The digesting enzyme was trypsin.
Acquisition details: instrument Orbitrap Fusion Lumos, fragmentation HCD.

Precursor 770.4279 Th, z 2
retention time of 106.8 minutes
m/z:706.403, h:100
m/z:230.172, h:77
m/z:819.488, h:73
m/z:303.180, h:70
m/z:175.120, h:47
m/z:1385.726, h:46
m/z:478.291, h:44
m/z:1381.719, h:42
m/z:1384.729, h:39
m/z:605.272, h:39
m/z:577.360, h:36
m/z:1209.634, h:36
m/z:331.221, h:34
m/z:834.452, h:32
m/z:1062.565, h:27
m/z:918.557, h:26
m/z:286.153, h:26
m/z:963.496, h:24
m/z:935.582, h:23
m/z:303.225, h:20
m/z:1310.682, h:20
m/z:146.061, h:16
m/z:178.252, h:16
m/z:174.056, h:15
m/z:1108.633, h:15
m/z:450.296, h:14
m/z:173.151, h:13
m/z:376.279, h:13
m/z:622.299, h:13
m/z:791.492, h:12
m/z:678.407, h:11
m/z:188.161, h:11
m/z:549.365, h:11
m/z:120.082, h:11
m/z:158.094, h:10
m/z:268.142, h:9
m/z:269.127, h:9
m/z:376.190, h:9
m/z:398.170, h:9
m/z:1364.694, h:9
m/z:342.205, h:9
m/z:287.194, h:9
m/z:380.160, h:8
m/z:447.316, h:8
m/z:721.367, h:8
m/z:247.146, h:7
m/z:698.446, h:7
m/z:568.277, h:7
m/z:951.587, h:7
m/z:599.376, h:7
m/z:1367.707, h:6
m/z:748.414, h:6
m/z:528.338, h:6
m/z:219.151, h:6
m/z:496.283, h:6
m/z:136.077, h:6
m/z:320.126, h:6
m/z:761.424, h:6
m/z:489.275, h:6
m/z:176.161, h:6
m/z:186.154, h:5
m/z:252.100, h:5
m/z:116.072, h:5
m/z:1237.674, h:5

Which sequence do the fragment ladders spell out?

For precursor m/z 770.4279 and charge 2+: neutral mass 1538.841 Da.

y ladder, read from the C-terminal end, beginning with water plus a proton (19.018):
y1 175.120: +156.102 = R
y2 303.180: +128.060 = Q
y? 622.299: +319.119 = an unassigned stretch
y? 721.367: +99.068 = V
y? 834.452: +113.085 = L/I
y? 963.496: +129.044 = E
y? 1062.565: +99.069 = V
y? 1209.634: +147.069 = F
MH+ exceeds the last y ion by 330.21, corresponding to T with the terminal +229.16

b series, N-terminal end first, starting from the mass of a proton (1.007):
b1 331.221: +330.214 = T with the terminal +229.16
b2 478.291: +147.070 = F
b3 577.360: +99.069 = V
b4 706.403: +129.043 = E
b5 819.488: +113.085 = L/I
b6 918.557: +99.069 = V
b7 1108.633: +190.076 = W(+3.99)
b8 1237.674: +129.041 = E
Last b ion to MH+ minus water: 284.16 = maybe Q + R; order not shown

Sequence matched: [TMT6plex]-TFVELVW[Trp->Kynurenin]EQR (theoretical mass 1538.830 Da). Note that the steps do not separate L from I.

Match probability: 90%
Labelled peaks: 120.082 -> imm F, 158.094 -> y1-NH3+, 175.120 -> y1+, 219.151 -> internal FV-CO, 230.172 -> cleaved tag, 247.146 -> internal FV, 286.153 -> y2-NH3+, 303.180 -> y2+, 303.225 -> a1+, 320.126 -> internal W[Trp->Kynurenin]E, 331.221 -> b1+, 342.205 -> internal VEL, 376.190 -> internal FVE, 450.296 -> a2+, 478.291 -> b2+, 489.275 -> internal FVEL, 549.365 -> a3+, 577.360 -> b3+, 605.272 -> y4-NH3+, 622.299 -> y4+, 678.407 -> a4+, 706.403 -> b4+, 721.367 -> y5+, 761.424 -> precursor-H2O++, 791.492 -> a5+, 819.488 -> b5+, 834.452 -> y6+, 918.557 -> b6+, 963.496 -> y7+, 1062.565 -> y8+, 1108.633 -> b7+, 1209.634 -> y9+, 1237.674 -> b8+